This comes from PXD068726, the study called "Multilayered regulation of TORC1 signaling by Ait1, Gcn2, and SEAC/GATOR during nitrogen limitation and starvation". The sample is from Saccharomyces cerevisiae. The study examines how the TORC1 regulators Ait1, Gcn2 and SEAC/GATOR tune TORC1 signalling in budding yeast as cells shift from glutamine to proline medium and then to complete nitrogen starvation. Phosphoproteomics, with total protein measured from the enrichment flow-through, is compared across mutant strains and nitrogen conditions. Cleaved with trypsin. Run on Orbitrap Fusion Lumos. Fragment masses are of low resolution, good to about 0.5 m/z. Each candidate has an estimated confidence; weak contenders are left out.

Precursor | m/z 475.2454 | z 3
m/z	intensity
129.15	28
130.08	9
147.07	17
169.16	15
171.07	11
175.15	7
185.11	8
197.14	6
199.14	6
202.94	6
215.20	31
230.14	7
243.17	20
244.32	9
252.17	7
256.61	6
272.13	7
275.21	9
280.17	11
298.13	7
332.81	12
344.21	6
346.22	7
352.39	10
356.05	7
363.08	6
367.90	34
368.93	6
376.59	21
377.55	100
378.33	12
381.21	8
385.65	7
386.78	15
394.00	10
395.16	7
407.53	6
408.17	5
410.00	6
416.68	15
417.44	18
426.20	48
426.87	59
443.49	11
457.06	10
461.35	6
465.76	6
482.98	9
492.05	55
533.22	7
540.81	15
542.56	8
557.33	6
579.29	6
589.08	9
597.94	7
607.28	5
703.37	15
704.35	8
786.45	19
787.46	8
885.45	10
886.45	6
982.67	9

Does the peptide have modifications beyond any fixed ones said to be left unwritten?
Yes, it bears phosphorylation on T6.

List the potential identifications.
{"IETPVT(+79.97)PTETKK": 0.98}

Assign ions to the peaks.
y1 147.07, y2 275.21, y6 703.37, y9^2 540.81, b2 243.17, b3 344.21, y1-18 129.15, y7-98 786.45, y7-98^2 394.00, y8-98 885.45, y10-98^2 542.56, a2 215.20, y6^2 or b6-18^2 352.39, y8^2 or y9-98^2 492.05, y6 isotope 704.35, y7-98 isotope 787.46, y8-98 isotope 886.45

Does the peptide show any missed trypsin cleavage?
Number missed: 1, directly after K11.

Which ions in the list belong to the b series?
b2 and b3.